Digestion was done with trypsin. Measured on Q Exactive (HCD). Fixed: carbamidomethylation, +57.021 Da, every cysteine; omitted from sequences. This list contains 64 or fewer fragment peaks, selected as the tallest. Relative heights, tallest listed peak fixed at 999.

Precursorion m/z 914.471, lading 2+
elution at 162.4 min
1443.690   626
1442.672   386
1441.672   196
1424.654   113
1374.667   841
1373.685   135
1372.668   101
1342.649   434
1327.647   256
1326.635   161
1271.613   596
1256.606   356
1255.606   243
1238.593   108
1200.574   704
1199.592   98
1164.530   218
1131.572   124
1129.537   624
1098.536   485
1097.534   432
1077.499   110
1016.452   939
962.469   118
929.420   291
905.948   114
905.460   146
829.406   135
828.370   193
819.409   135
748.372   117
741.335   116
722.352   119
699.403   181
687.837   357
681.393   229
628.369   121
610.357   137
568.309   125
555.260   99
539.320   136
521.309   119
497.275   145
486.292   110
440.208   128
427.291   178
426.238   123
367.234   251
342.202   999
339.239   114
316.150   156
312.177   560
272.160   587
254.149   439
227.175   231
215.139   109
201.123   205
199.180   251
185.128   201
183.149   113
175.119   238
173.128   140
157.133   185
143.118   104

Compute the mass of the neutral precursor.
Evaluating 2 × (m/z − 1.00728) gives 1826.927 Da.

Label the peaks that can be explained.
[(1016.452, "y8"), (1200.574, "y10"), (1443.690, "y13"), (1129.537, "y9"), (1271.613, "y11"), (272.160, "b3"), (312.177, "y2"), (254.149, "b3-H2O"), (1342.649, "y12"), (929.420, "y7"), (367.234, "b4-H2O"), (175.119, "y1"), (681.393, "b8-H2O"), (201.123, "IS internal"), (185.128, "AI internal"), (828.370, "y6"), (157.133, "AI-CO internal"), (699.403, "b8"), (905.460, "p-H2O 2+"), (173.128, "IS-CO internal"), (610.357, "b7-H2O"), (539.320, "b6-H2O"), (628.369, "b7"), (722.352, "y13 2+"), (741.335, "y5"), (905.948, "p-NH3 2+"), (486.292, "b5"), (215.139, "IT internal"), (143.118, "a2"), (555.260, "y4")]

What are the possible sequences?
- GITITAAAISTSWQDHR: 0.99

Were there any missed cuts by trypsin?
It has none.

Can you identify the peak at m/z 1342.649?
m/z 1342.649, ion y12, the last 12 residues (AAAISTSWQDHR), charge 1+.